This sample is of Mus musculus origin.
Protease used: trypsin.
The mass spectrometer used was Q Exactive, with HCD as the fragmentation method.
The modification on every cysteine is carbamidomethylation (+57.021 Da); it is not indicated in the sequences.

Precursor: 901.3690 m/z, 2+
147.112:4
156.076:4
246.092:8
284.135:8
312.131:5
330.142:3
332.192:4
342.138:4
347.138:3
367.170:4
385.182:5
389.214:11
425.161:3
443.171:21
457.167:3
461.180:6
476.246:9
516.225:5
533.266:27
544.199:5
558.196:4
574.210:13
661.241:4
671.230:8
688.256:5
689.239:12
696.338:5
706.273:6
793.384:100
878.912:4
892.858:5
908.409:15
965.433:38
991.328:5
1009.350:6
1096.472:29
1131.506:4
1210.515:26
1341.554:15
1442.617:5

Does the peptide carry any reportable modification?
None.

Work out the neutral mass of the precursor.
1800.723 Da, i.e. (m/z − 1.00728) × 2.

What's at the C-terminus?
Residue: lysine (K).

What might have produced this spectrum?
MGGGGTMNMGDPYGSGGQK - firm

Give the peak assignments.
- 147.112: y1
- 332.192: y3
- 389.214: y4
- 476.246: y5
- 533.266: y6
- 696.338: y7
- 793.384: y8
- 908.409: y9
- 965.433: y10
- 1096.472: y11
- 1210.515: y12
- 1341.554: y13
- 1442.617: y14
- 246.092: b3
- 461.180: b6
- 1009.350: b11
- 443.171: b6-H2O
- 574.210: b7-H2O
- 688.256: b8-H2O
- 689.239: b8-NH3
- 892.858: parent-NH3++
- 330.142: int SGGQ
- 347.138: int TMN

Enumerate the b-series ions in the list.
b3, b6 and b11.

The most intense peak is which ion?
You are looking at y8 at m/z 793.384, which corresponds to the last 8 residues (PYGSGGQK), charge 1+.